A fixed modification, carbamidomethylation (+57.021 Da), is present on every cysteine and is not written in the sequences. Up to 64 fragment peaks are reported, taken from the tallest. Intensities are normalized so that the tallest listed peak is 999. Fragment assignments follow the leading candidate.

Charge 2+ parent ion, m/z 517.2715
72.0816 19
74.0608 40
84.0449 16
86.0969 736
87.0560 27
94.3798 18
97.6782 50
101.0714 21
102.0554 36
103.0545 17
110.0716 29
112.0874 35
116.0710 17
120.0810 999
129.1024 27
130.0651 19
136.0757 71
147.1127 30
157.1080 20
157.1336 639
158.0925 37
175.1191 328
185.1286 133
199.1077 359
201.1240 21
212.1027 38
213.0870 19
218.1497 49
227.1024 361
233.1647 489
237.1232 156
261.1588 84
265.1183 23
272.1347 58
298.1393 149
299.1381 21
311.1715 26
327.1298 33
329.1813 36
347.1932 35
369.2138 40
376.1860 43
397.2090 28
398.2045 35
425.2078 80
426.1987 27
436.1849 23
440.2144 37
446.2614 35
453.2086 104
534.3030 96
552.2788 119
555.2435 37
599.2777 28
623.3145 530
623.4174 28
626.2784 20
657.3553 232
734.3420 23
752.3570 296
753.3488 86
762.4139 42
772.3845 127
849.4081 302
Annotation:
* 86.0969 = immonium L/I
* 157.1336 = a2
* 623.3145 = y5
* 227.1024 = internal-PE
* 199.1077 = internal-PE-CO
* 175.1191 = y1
* 849.4081 = y7
* 752.3570 = y6
* 298.1393 = internal-PEA
* 185.1286 = b2
* 552.2788 = y4
* 453.2086 = y3
* 425.2078 = y7++
* 136.0757 = immonium Y
* 272.1347 = y2-H2O
* 158.0925 = y1-NH3
* 102.0554 = immonium E
* 112.0874 = immonium R-NH3
* 397.2090 = internal-PEAV
* 436.1849 = y3-NH3
* 734.3420 = y6-H2O
* 157.1080 = y1-H2O
* 72.0816 = immonium V
* 84.0449 = immonium E-H2O
ID: AIPEAVYDR
Estimated confidence: secure, 99%
Modifications: none
Elemental formula: C46H72N12O15
Calculated mass: 1032.5240 Da
Error: +4.3 ppm
Intensity explained: 58%
Cleavages seen: 6 of 8
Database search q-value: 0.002
Protein match: Pentacotripeptide-repeat region of PRORP domain-containing protein (LtaPh_2904451, A0A640KL19)
Protein positions: 213-221
Residues the ladder does not order: A1-I2, Y7-D8
Probably mixed in: FLDPNVEAK [z=2] - y1 147.1127, y2 218.1497, b2 261.1588, y3 347.1932, b3 376.1860, y4 446.2614, y6 657.3553, y7 772.3845

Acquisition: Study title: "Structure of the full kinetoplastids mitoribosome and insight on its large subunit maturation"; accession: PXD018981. Organisms in this study: Leishmania tarentolae and Trypanosoma cruzi cruzi. Proteins were proteolysed with trypsin. The spectra come from Q Exactive, and fragmentation was by HCD.